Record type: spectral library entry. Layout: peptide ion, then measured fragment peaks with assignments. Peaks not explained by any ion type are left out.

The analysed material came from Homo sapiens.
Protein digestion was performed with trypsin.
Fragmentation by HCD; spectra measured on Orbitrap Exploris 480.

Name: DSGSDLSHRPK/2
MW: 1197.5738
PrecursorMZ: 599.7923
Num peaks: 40
110.071 222 imm(H)
129.102 460 y1-H2O
130.086 81 y1-NH3
145.060 80 SG internal
147.113 158 y1
175.071 366 a2
185.055 281 b2-H2O
201.123 76 LS internal
203.066 366 b2
226.153 102 y2-H2O
242.076 543 b3-H2O
244.165 551 y2
260.087 209 b3
294.165 70 HR internal
312.681 81 y5 2+
329.107 131 b4-H2O
347.119 178 b4
369.225 118 y6 2+
381.198 74 SHR internal
400.267 315 y3
426.736 149 y7 2+
444.133 131 b5-H2O
462.145 246 b5
470.254 247 y8 2+
489.757 85 y9-H2O 2+
494.280 65 LSHR internal
498.764 436 y9 2+
533.276 166 y10-H2O 2+
533.770 71 y10-NH3 2+
537.325 425 y4
542.278 691 y10 2+
590.787 382 precursor-H2O 2+
606.342 71 y5-H2O
607.335 107 y5-NH3
624.355 999 y5
737.439 525 y6
852.465 472 y7
939.497 207 y8
955.426 282 b9
996.520 379 y9
Chance of being right: 99%

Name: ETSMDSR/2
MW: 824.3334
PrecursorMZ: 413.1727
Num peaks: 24
112.087 27 imm(R-NH3)
129.113 19 imm(R)
158.093 42 y1-NH3
161.092 34 TS-CO internal
171.076 22 TS-H2O internal
175.118 175 y1
189.087 39 TS internal
191.084 155 SM-CO internal
203.065 24 DS internal
203.102 120 a2
213.086 125 b2-H2O
219.078 56 SM internal
231.096 27 b2
245.123 72 y2-NH3
262.150 999 y2
300.118 57 b3-H2O
334.107 29 SMD internal
359.167 30 y3-H2O
360.148 51 y3-NH3
377.177 713 y3
490.204 22 y4-H2O
508.217 295 y4
577.235 59 y5-H2O
595.248 599 y5
Chance of being right: 99%